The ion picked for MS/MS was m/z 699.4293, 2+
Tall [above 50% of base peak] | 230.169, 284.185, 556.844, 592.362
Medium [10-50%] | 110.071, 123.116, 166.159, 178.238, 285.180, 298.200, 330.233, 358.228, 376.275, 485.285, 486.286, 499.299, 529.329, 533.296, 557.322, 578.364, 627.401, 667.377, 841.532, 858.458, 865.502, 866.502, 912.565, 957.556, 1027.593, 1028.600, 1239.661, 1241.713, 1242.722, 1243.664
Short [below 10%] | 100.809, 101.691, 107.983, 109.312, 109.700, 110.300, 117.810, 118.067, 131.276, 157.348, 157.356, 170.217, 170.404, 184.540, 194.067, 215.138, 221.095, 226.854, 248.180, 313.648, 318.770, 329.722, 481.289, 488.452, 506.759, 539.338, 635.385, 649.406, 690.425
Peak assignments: {"215.138": "y2 +PV", "841.532": "y6", "912.565": "y7 +A", "358.228": "b2 +[TMT6plex]-GA", "486.286": "b3 +Q", "557.322": "b4 +A", "556.844": "b7^2 +PTK[TMT6plex]", "592.362": "b8^2 +A", "330.233": "a2", "529.329": "a4", "690.425": "p-18^2", "627.401": "internal APTK[TMT6plex]", "230.169": "tag ion"}
Assignment: [TMT6plex]-GAQAPTK[TMT6plex]APV, 95%
Mods: a TMT 6/10/11-plex tag on the N-terminus and a TMT 6/10/11-plex tag on K7
Elemental formula: C57[13C]8H110N14[15N]2O17
Calculated mass: 1396.8444 Da
Precursor mass error: -0.2 ppm
Bonds covered: 5 of 9
Organism: Felis catus

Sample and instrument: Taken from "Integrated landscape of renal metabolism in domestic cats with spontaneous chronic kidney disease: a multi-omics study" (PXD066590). Biological source: Felis catus. The sample: material: kidney cortex. Proteins were cut into peptides with trypsin. Instrument: Orbitrap Fusion Lumos.